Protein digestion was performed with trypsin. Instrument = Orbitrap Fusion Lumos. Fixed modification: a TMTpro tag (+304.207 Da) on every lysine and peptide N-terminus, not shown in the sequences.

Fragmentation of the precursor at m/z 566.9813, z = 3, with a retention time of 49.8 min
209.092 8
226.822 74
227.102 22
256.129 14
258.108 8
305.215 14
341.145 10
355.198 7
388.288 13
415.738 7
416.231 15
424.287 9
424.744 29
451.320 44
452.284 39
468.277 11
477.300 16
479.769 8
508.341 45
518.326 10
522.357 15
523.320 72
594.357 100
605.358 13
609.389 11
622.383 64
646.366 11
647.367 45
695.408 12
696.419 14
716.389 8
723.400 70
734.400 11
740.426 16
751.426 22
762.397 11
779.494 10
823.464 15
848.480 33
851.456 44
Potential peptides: {"FAAEQPENGK": 0.99}
Modifications: only the fixed ones | Formula: C63[13C]14H121N15[15N]4O23 | Mass error: -0.8 ppm | Backbone bonds with an ion: 9 of 9 | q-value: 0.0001 | Order taken from the database: none
Ion assignments:
* 209.092 = int PE-H2O
* 227.102 = int PE
* 258.108 = int EQ
* 305.215 = intact tag
* 341.145 = int PEN
* 415.738 = y5-H2O++
* 416.231 = y5-NH3++
* 424.287 = a1+
* 424.744 = y5++
* 451.320 = y1+
* 452.284 = b1+
* 479.769 = y6-H2O++
* 508.341 = y2+
* 523.320 = b2+
* 594.357 = b3+
* 605.358 = y3-NH3+
* 622.383 = y3+
* 695.408 = a4+
* 723.400 = b4+
* 734.400 = y4-NH3+
* 751.426 = y4+
* 823.464 = a5+
* 848.480 = y5+
* 851.456 = b5+